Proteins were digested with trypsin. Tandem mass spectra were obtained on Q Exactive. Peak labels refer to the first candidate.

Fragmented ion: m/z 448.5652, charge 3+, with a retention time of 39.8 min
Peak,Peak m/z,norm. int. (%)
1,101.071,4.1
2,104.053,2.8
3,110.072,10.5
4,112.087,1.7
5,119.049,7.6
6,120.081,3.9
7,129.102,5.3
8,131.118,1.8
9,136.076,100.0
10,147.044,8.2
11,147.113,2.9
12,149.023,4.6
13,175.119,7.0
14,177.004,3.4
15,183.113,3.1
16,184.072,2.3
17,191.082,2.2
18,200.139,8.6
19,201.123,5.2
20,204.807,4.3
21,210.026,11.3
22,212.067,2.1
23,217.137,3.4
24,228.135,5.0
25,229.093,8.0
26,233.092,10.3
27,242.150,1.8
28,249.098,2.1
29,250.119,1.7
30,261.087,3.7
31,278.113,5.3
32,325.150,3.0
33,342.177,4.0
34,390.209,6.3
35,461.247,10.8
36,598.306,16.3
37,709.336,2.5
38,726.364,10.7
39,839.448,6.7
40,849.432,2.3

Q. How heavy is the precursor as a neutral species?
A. In daltons, 1342.674, from (m/z − 1.00728) × 3.

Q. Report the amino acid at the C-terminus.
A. That is arginine (R).

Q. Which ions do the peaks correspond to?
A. 101.071 imm(Q); 110.072 imm(H); 112.087 imm(R-NH3); 136.076 imm(Y); 175.119 y1; 200.139 int(NL-CO); 228.135 int(NL); 229.093 int(NN); 242.150 int(LQ); 250.119 a2; 261.087 b2-NH3; 278.113 b2; 342.177 int(NNL); 390.209 y3; 461.247 y4; 598.306 y5; 709.336 y6-NH3; 726.364 y6; 839.448 y7

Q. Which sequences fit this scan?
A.
1. YNNLLQHASQR	99%